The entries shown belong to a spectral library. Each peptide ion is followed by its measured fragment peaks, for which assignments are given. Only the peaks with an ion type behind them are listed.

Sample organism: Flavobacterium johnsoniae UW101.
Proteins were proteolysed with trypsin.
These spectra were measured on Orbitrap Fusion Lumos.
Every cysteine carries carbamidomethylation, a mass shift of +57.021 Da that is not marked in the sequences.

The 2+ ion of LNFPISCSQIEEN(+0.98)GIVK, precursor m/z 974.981
183.148|5844 [PI-CO internal]
200.138|819 [a2]
211.107|1992 [b2-NH3]
211.143|1606 [PI internal]
217.133|724 [FP-CO internal]
228.133|9999 [b2]
243.132|575 [IE internal]
245.128|1459 [FP internal]
246.180|2265 [y2]
248.069|1366 [SC internal]
259.089|456 [EE internal]
280.165|534 [PIS-H2O internal]
286.139|1285 [N(+0.98)GI internal]
298.175|2430 [PIS internal]
359.263|660 [y3]
371.190|660 [QIE internal]
375.201|1317 [b3]
376.126|995 [CSQ internal]
416.285|5698 [y4]
455.229|563 [b4-NH3]
458.208|561 [PISC internal]
463.158|816 [SCSQ internal]
531.311|4499 [y5]
545.237|457 [PISCS internal]
642.340|729 [y6-H2O]
660.354|1943 [y6]
673.293|1310 [PISCSQ internal]
771.387|949 [y7-H2O]
789.395|2568 [y7]
902.477|2066 [y8]
1013.518|637 [y9-NH3]
1030.542|721 [y9]
1117.568|2334 [y10]
1277.598|1197 [y11]
1278.596|1438 [y11+i]
1364.629|4321 [y12]
1477.715|604 [y13]
1478.706|936 [y13+i]
1574.766|1398 [y14]
1575.765|1478 [y14+i]
Estimated confidence: 99%